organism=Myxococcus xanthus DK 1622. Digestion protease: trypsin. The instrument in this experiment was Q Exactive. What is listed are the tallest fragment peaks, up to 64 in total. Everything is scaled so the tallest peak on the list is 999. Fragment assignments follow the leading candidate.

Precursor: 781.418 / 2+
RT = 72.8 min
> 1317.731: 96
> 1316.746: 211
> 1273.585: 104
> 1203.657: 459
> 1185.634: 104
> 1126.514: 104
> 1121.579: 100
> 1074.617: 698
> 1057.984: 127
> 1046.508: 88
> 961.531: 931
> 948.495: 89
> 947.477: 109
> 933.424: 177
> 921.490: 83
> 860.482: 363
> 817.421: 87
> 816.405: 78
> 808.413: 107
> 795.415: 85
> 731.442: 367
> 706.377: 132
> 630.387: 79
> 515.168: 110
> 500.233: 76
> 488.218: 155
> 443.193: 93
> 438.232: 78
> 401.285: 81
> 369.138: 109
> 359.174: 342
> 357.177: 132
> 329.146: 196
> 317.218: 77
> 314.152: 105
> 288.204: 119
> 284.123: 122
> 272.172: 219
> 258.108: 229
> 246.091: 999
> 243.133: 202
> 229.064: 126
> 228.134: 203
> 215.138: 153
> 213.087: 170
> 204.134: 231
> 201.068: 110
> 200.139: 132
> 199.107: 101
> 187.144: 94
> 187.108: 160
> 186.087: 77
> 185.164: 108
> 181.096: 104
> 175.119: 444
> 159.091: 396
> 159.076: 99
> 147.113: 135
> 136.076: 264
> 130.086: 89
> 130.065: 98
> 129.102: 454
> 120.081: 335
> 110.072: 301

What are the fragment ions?
y1 175.119, int. LT-CO 187.144, int. NL-CO 200.139, int. LT 215.138, int. NL 228.134, b2-NH3 229.064, int. LE 243.133, b2 246.091, y2 288.204, int. NLE 357.177, b3 359.174, y3 401.285, b4 488.218, y5 630.387, y6 731.442, y7 860.482, y8 961.531, y9 1074.617, y10 1203.657, y11 1316.746

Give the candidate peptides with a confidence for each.
MNLELTETQTLIR (99%)